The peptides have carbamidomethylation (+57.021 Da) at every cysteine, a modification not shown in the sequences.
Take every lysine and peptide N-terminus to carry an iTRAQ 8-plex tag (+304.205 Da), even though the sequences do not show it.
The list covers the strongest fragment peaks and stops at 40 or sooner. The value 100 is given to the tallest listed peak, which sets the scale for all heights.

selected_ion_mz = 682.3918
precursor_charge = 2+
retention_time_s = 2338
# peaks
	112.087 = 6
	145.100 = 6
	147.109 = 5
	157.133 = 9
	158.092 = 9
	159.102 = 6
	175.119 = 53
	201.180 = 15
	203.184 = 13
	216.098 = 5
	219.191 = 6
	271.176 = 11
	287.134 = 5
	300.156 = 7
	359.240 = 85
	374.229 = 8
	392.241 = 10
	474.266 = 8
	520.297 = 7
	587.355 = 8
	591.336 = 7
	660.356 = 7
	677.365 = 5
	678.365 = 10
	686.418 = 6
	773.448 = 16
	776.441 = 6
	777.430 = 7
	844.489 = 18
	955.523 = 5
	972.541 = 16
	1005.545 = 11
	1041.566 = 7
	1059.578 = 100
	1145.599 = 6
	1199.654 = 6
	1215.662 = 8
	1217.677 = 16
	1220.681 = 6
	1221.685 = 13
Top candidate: SQASVLDAIR [confident, 99%]
PTMs: only the fixed ones
Formula: C51[13C]7H102N17[15N]O19
Monoisotopic mass: 1362.7774 Da
Intensity explained: 74%
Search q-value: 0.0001
Measured neutral mass: 1362.769 Da
Order not shown by the fragments: A8-I9
Ion assignments: 112.087 immonium R-NH3, 158.092 y1-NH3, 175.119 y1, 271.176 y2-NH3, 287.134 internal-QAS, 300.156 internal-LDA, 359.240 y3, 392.241 b1, 474.266 y4, 520.297 b2, 587.355 y5, 591.336 b3, 660.356 b4-H2O, 678.365 b4, 686.418 y6, 773.448 y7, 777.430 b5, 844.489 y8, 955.523 y9-NH3, 972.541 y9, 1005.545 b7, 1059.578 b8-NH3

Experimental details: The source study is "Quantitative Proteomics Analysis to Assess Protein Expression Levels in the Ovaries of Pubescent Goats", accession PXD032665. The sample was prepared from Capra hircus. The sample: strain: Anhui white goat; material: ovary; itraq mix: prepubertal and pubertal ovaries. Digestion enzyme: trypsin. The experiment used Q Exactive HF as its mass spectrometer.